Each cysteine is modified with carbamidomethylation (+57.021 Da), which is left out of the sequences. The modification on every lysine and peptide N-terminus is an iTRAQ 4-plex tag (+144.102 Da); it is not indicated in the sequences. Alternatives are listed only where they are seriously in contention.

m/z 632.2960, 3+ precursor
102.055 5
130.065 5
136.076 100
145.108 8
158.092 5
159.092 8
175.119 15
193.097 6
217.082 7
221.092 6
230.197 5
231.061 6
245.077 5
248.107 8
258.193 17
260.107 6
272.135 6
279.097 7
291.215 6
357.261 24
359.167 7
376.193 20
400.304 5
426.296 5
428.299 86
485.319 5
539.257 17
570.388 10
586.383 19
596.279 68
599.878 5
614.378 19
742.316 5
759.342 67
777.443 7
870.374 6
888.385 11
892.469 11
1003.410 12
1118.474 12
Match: LVAWYDN[Deamidated]EYGYSNR
Posterior probability: 0.99
Runners-up: -
Mods: deamidation on N7
Chemical formula: C84[13C]3H119N20[15N]O27
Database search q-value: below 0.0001
From protein: Glyceraldehyde-3-phosphate dehydrogenase, testis-specific (Gapdhs, Q64467)
Position in protein: 414-427
Protein's organism: Mus musculus
Neutral mass: 1893.866 Da
Order not fixed by the main ion series: S12-N13
Fragment assignments: 102.055 -> imm. E | 136.076 -> imm. Y | 145.108 -> tag ion | 158.092 -> y1-NH3 | 159.092 -> imm. W | 175.119 -> y1 | 193.097 -> YG-CO internal | 217.082 -> N[Deamidated]E-CO internal | 221.092 -> YG internal | 230.197 -> a1 | 231.061 -> DN[Deamidated] internal | 245.077 -> N[Deamidated]E internal | 258.193 -> b1 | 272.135 -> y2-NH3 | 279.097 -> YD internal | 357.261 -> b2 | 359.167 -> y3-NH3 | 376.193 -> y3 | 400.304 -> a3 | 428.299 -> b3 | 539.257 -> y4 | 586.383 -> a4 | 596.279 -> y5 | 614.378 -> b4 | 742.316 -> y6-NH3 | 759.342 -> y6 | 777.443 -> b5 | 870.374 -> y7-H2O | 888.385 -> y7 | 892.469 -> b6 | 1003.410 -> y8

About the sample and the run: Biological source: Mus musculus. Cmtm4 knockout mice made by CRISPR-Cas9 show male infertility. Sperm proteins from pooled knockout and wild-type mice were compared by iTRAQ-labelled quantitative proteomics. Sample details: material: sperm; itraq mix: Cmtm4 knockout and wild type. Proteolysis was carried out with trypsin. MS instrument: Q Exactive.